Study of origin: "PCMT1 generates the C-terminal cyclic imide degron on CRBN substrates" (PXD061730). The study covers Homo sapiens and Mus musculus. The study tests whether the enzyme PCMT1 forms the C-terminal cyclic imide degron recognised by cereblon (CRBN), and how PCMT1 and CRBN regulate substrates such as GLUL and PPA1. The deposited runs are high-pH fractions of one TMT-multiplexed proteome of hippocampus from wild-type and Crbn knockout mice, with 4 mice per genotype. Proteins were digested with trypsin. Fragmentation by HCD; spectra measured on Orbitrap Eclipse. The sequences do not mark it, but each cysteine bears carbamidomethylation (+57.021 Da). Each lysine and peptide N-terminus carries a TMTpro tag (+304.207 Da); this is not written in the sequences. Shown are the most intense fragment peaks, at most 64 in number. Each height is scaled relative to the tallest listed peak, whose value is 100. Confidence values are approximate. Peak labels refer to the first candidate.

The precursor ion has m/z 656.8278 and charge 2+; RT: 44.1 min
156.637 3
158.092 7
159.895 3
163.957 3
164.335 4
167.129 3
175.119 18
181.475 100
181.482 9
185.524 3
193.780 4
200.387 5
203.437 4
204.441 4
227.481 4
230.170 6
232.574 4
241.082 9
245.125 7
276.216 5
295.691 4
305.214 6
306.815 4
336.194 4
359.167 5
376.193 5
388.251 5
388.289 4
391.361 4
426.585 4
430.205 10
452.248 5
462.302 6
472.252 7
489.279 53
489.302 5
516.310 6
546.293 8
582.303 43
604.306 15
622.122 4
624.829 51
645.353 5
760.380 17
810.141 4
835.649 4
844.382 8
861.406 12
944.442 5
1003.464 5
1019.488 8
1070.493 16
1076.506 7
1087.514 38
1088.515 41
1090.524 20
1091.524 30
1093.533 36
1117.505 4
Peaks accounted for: y1-NH3 158.092; y1 175.119; y2-NH3 245.125; cleaved tag 305.214; y3-NH3 359.167; y3 376.193; b1 452.248; y4-NH3 472.252; y4 489.279; b2-CH4SO 516.310; y5 604.306; precursor-CH4SO 2+ 624.829; b3-CH4SO 645.353; b4-CH4SO 760.380; y7-NH3 844.382; y7 861.406
Candidate: M[+15.9949]QEDLNSR (99%)
Chemical formula: C46[13C]7H90N14[15N]2O20S; Precursor error: -0.2 ppm; Intensity explained: 31%; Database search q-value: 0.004; Observed mass: 1311.641 Da